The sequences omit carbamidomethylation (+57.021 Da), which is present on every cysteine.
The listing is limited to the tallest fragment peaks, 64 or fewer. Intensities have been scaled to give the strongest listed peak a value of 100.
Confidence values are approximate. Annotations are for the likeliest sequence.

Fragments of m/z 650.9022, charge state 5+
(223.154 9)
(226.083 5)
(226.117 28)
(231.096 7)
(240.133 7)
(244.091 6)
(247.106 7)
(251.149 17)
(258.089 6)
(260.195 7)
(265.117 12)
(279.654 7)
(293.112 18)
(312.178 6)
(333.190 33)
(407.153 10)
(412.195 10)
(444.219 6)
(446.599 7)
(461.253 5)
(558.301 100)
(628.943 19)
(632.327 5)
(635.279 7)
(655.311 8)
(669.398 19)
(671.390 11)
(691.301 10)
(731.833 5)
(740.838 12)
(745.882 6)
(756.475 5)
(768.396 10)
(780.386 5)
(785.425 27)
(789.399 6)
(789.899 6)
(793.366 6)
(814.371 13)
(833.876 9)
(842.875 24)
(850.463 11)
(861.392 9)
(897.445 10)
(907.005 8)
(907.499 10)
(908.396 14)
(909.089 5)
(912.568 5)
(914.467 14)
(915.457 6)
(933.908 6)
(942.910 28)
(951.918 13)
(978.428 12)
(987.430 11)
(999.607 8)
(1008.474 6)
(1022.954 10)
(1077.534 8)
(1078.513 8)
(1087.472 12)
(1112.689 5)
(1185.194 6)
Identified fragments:
* 333.190 = y2
* 461.253 = y3
* 558.301 = y4
* 279.654 = y4++
* 671.390 = y5
* 785.425 = y6
* 914.467 = y7
* 1077.534 = y8
* 691.301 = b11++
* 740.838 = b12++
* 814.371 = b13++
* 842.875 = b14++
* 908.396 = b15++
* 951.918 = b16++
* 987.430 = b17++
* 1022.954 = b18++
* 1087.472 = b19++
* 444.219 = y3-NH3
* 768.396 = y6-NH3
* 897.445 = y7-NH3
* 240.133 = b2-H2O
* 731.833 = b12-H2O++
* 833.876 = b14-H2O++
* 942.910 = b16-H2O++
* 978.428 = b17-H2O++
* 223.154 = int HL-CO
* 226.083 = int EN-H2O
* 226.117 = int PQ
* 244.091 = int EN
* 251.149 = int HL
* 265.117 = int EY-CO
* 293.112 = int EY
* 407.153 = int YEN
* 412.195 = int PQW
Best match: EKHLSDEEFHEVFGMSAAEYENLPQWK
Posterior probability: 99%
Formula: C146H208N36O47S | Calculated mass: 3249.4713 Da | Explained intensity: 70% | Backbone bonds with an ion: 15 of 26 | Protein: HP domain-containing protein (TRIADDRAFT_54421, B3RRZ6) | Protein positions: 797-823 | Order not fixed by the main ion series: E1-E11, W26-K27

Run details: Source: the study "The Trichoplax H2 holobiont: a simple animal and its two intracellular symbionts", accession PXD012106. The analysed material came from Trichoplax sp. H2. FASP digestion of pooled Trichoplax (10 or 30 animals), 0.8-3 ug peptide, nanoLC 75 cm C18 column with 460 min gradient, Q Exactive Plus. Experimental condition: material: whole animals. Proteolysis: trypsin. Ions fragmented via HCD.